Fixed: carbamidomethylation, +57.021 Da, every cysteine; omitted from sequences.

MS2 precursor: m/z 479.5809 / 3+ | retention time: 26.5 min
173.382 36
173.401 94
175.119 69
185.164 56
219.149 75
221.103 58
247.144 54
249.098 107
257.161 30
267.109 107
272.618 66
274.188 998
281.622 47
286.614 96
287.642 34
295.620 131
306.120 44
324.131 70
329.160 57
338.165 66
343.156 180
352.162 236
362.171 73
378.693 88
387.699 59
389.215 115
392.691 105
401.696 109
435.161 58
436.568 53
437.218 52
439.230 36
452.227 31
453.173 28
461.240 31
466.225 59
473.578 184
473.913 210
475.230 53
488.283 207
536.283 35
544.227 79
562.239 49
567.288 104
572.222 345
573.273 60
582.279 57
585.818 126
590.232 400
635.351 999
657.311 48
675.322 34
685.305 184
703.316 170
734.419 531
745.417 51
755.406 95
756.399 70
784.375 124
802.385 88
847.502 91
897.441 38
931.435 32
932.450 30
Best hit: EHGEHLVFVDVR (0.99)
Molecular formula: C64H97N19O19 | Bond coverage: 11 of 11 | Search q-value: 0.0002 | From protein: Aspartate--tRNA(Asp/Asn) ligase (aspS, A0A0D8FR63) | Protein positions: 44-55 | Species: Ferrimicrobium acidiphilum | Stretches of unproven order: none
Peak annotations:
y1	175.119
internal-VF-CO	219.149
internal-VF	247.144
b2-H2O	249.098
y2-NH3	257.161
b2	267.109
y2	274.188
b5-H2O++	286.614
b5++	295.620
b3-H2O	306.120
b3	324.131
b6-H2O++	343.156
b6++	352.162
internal-FVD	362.171
y3	389.215
b7-H2O++	392.691
b7++	401.696
b4-H2O	435.161
y11+++	436.568
internal-GEHL	437.218
b4	453.173
internal-VFVD	461.240
b8-H2O++	466.225
precursor-H2O+++	473.578
precursor-H2O+++ M+1	473.913
b8++	475.230
y4	488.283
a5	562.239
b5-H2O	572.222
b10-H2O++	573.273
b10++	582.279
y10++	585.818
b5	590.232
y5	635.351
a6	675.322
b6-H2O	685.305
b6	703.316
y6	734.419
b7-H2O	784.375
b7	802.385
y7	847.502
b8-H2O	931.435

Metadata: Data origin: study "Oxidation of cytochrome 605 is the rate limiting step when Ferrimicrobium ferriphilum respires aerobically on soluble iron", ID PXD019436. Sample: Ferrimicrobium acidiphilum DSM 19497. The proteins were cleaved with trypsin. Which instrument and fragmentation? Orbitrap Fusion and HCD.